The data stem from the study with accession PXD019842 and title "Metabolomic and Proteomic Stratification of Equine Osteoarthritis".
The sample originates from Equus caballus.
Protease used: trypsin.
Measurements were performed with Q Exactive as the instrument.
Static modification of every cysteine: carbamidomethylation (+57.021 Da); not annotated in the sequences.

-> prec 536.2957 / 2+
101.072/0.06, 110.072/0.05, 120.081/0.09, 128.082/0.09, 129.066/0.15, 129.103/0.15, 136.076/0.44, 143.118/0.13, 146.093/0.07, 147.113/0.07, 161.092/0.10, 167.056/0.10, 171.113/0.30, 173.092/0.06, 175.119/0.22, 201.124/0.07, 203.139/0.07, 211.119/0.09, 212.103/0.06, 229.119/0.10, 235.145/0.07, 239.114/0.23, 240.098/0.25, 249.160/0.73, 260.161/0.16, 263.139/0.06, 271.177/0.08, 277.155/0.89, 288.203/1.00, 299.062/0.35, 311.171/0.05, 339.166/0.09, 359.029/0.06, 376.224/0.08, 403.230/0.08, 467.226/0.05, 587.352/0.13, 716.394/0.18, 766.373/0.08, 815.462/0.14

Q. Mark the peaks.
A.
a1	101.072
y1	175.119
b2-H2O	239.114
b2-NH3	240.098
y2-NH3	271.177
y2	288.203
b3-NH3	339.166
y3	403.230
b4-H2O	467.226
y5	587.352
y6	716.394
b7-H2O	766.373
y7	815.462

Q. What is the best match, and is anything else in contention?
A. QQVEAIDIR, probability 99%

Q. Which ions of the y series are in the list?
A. y1, y2, y3, y5, y6 and y7.

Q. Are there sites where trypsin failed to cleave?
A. None.

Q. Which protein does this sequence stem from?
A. Apolipoprotein B (APOB, A0A3Q2HRX3), residues 2281 to 2289.

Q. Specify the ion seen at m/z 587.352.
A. The identity of the m/z 587.352 peak is y5: the last 5 residues (AIDIR), charge 1+.